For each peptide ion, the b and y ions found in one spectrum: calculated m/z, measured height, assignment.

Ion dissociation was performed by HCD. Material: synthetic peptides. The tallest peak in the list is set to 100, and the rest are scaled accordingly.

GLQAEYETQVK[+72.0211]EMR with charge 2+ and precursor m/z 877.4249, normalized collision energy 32
171.113	40	b2
175.119	22	y1
299.171	74	b3
306.159	26	y2
370.208	27	b4
435.202	28	y3
499.251	16	b5
628.303	1	y9²⁺
635.318	52	y4
662.314	1	b6
724.849	1	b12²⁺
728.343	1	y11²⁺
734.387	35	y5
792.372	1	y12²⁺
862.445	20	y6
892.405	3	b8
963.493	71	y7
1020.463	1	b9
1092.535	59	y8
1119.532	1	b10
1255.599	100	y9
1384.641	57	y10
1455.678	57	y11
1583.737	1	y12

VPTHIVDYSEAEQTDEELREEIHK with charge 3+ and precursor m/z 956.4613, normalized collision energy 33
147.113	21	y1
197.128	17	b2
284.172	46	y2
435.235	50	b4
548.319	58	b5
647.388	22	b6
762.414	20	b7
828.397	40	y13²⁺
1053.485	35	y17²⁺
1110.998	28	y18²⁺
1141.552	22	b10
1160.532	100	y19²⁺
1217.074	43	y20²⁺
1292.606	25	b22²⁺
1336.128	31	y22²⁺
1398.686	23	y11

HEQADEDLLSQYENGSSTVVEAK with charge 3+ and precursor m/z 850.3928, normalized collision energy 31
134.058	1	b2²⁺
147.113	100	y1
218.150	27	y2
267.109	7	b2
347.193	29	y3
355.641	3	b6²⁺
395.167	4	b3
413.154	23	b7²⁺
446.261	29	y4
466.204	16	b4
469.696	12	b8²⁺
496.256	3	y10²⁺
526.238	16	b9²⁺
545.329	14	y5
569.754	6	b10²⁺
581.231	23	b5
633.784	10	b11²⁺
642.309	8	y12²⁺
646.377	2	y6
710.274	10	b6
715.315	18	b12²⁺
733.409	28	y7
806.397	62	y15²⁺
820.441	16	y8
825.301	55	b7
865.369	1	b15²⁺
877.463	25	y9
938.385	95	b8
991.505	34	y10
1051.469	40	b9
1052.459	19	b19²⁺
1120.548	33	y11
1138.501	7	b10
1166.514	2	b21²⁺
1206.556	1	y22²⁺
1266.560	18	b11
1283.611	10	y12
1411.670	7	y13
1498.702	2	y14
1558.666	1	b13
1611.786	1	y15

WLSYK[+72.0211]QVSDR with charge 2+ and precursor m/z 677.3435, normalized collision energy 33
175.119	18	y1
290.146	3	y2
300.171	9	b2
377.178	9	y3
387.203	5	b3
402.714	1	y6²⁺
476.246	9	y4
484.246	2	y7²⁺
527.762	1	y8²⁺
550.266	1	b4
604.305	14	y5
804.421	20	y6
967.484	21	y7
1054.516	100	y8
1167.600	21	y9

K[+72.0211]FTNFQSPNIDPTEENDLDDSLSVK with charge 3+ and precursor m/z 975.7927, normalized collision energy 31
147.113	100	y1
246.181	15	y2
333.213	25	y3
348.192	81	b2
355.679	12	b5²⁺
449.239	32	b3
463.224	28	b7²⁺
496.251	13	y9²⁺
533.329	14	y5
625.314	15	b10²⁺
648.356	25	y6
710.351	36	b5
731.354	6	b12²⁺
763.383	42	y7
781.365	88	y14²⁺
838.409	35	b6
838.878	12	y15²⁺
876.467	10	y8
925.441	11	b7
952.442	10	y17²⁺
967.942	10	b16²⁺
991.494	21	y9
1105.537	55	y10
1136.537	65	b9
1234.580	28	y11
1240.540	9	b21²⁺
1249.621	17	b10
1363.622	22	y12
1364.648	13	b11
1464.670	10	y13
1561.723	24	y14
1562.749	25	b13
1676.750	9	y15

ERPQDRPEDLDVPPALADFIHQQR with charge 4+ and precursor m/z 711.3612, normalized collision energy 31
175.119	20	y1
284.651	26	y4²⁺
286.151	17	b2
303.178	11	y2
315.163	5	y7³⁺
341.193	13	y5²⁺
375.176	2	b9³⁺
391.699	4	b6²⁺
414.727	12	y6²⁺
431.236	25	y3
432.567	2	y11³⁺
451.213	2	b11³⁺
464.918	4	y12³⁺
472.241	14	y7²⁺
484.236	14	b12³⁺
504.746	2	b8²⁺
507.759	21	y8²⁺
511.262	3	b4
516.586	5	b13³⁺
536.283	17	y14³⁺
548.937	4	b14³⁺
562.260	21	b9²⁺
564.301	18	y9²⁺
568.295	65	y4
572.616	7	b15³⁺
610.311	4	b16³⁺
612.320	1	y16³⁺
618.802	2	b10²⁺
626.289	11	b5
633.990	1	b17³⁺
672.332	5	b18³⁺
676.315	62	b11²⁺
681.379	31	y5
696.873	35	y12²⁺
725.850	100	b12²⁺
739.719	4	y19³⁺
746.407	1	y13²⁺
782.390	1	b6
822.902	1	b14²⁺
828.448	18	y6
853.098	2	y22³⁺
858.421	70	b15²⁺
890.109	1	b23³⁺
914.963	14	b16²⁺
943.474	31	y7
950.482	6	b17²⁺
982.497	1	y17²⁺
1007.995	33	b18²⁺
1008.486	44	b8
1014.512	32	y8
1081.529	18	b19²⁺
1123.513	3	b9
1127.596	7	y9
1138.071	9	b20²⁺
1198.633	5	y10
1206.601	1	b21²⁺
1295.686	9	y11
1351.624	3	b11
1392.738	2	y12
1450.692	1	b12

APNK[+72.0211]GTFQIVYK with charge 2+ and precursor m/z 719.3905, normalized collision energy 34
147.113	85	y1
169.097	26	b2
283.140	20	b3
310.176	100	y2
409.245	39	y3
458.730	7	b8²⁺
478.266	5	y8²⁺
483.256	20	b4
522.329	21	y4
540.278	8	b5
578.324	6	y9²⁺
650.387	10	y5
683.872	46	y11²⁺
788.394	7	b7
797.456	18	y6
898.503	16	y7
916.452	37	b8
955.525	94	y8
1029.536	19	b9
1128.605	6	b10
1155.641	35	y9
1269.684	35	y10